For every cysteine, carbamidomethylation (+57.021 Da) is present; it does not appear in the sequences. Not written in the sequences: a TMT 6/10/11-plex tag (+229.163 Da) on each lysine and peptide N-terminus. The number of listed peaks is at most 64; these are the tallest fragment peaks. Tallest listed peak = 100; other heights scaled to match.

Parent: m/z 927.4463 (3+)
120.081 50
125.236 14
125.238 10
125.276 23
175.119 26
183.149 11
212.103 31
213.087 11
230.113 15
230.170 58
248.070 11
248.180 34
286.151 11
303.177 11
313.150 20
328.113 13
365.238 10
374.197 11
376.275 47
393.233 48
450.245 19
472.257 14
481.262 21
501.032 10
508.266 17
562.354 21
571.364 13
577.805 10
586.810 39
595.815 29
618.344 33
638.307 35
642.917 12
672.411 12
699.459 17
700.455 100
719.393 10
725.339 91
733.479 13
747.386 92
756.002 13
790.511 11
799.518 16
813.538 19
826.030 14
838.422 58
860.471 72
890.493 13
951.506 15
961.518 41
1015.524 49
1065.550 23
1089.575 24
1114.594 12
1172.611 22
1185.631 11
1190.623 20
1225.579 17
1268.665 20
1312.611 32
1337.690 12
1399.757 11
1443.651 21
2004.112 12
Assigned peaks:
F immonium	120.081
y1	175.119
int. TQ-H2O	212.103
int. TQ	230.113
tag ion	230.170
int. SC	248.070
y2-NH3	286.151
y2	303.177
a1	365.238
b1	393.233
y3	450.245
b3	618.344
y5	638.307
a4	719.393
y6	725.339
b4	747.386
y7	838.422
b5	860.471
y8	951.506
b6	961.518
y9	1065.550
b7	1089.575
b8-H2O	1172.611
b8	1190.623
y10	1225.579
y11	1312.611
b9	1337.690
y12	1443.651
Suggested sequence: YPQELTQTFMSCNLISGMFQR - fairly confident, 90%
Chemical formula: C119[13C]4H191N30[15N]O36S3 | Intensity explained: 56% | Cleavages seen: 18 of 20 | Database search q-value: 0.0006 | Species: Gadus morhua | Stretches of unproven order: P2-Q3, G17-M18

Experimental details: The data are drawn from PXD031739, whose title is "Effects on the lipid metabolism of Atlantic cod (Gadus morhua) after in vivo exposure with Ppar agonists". Organism: Gadus morhua. The sample: material: liver. The protease used was trypsin. Instrument = Q Exactive; fragmentation = HCD.